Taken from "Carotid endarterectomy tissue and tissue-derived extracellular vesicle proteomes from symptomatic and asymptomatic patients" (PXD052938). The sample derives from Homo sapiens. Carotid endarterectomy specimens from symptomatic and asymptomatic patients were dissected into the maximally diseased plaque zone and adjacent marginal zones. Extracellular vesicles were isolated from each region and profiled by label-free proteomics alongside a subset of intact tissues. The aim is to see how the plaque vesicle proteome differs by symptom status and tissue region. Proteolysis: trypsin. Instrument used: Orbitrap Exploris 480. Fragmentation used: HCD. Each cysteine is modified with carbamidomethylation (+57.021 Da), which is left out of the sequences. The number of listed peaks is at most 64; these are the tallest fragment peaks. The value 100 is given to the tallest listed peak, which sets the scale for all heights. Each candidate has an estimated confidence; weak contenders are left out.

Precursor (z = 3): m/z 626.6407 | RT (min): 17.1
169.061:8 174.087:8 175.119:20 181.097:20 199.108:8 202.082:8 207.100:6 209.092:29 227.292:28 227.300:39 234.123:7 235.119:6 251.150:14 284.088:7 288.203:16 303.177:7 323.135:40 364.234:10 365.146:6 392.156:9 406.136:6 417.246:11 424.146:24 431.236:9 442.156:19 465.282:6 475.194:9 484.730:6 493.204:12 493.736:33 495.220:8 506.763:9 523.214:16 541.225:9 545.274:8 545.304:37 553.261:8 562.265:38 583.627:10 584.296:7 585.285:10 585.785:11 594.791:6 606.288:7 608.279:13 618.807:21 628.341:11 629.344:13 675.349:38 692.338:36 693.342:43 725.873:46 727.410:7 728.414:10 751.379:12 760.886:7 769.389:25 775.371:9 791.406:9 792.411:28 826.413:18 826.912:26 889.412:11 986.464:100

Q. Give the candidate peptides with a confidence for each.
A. EPNSTILHPNGGTEQGAR (99%)

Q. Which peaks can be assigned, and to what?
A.
y1 175.119
y3 303.177
y4 431.236
y8 775.371
y9 889.412
y10 986.464
y10^2+ 493.736
y11^2+ 562.265
y12^2+ 618.807
y13^2+ 675.349
y14^2+ 725.873
y15^2+ 769.389
y16^2+ 826.413
y17^3+ 583.627
y10-H2O^2+ 484.730
y11-H2O^2+ 553.261
b2-H2O 209.092
b3-H2O 323.135
a2 199.108
int(NS-CO) 174.087
int(NS) 202.082
int(HP) 235.119
int(LH) 251.150
int(ILH) 364.234
int(TILH) 465.282
y16^2+ isotope 826.912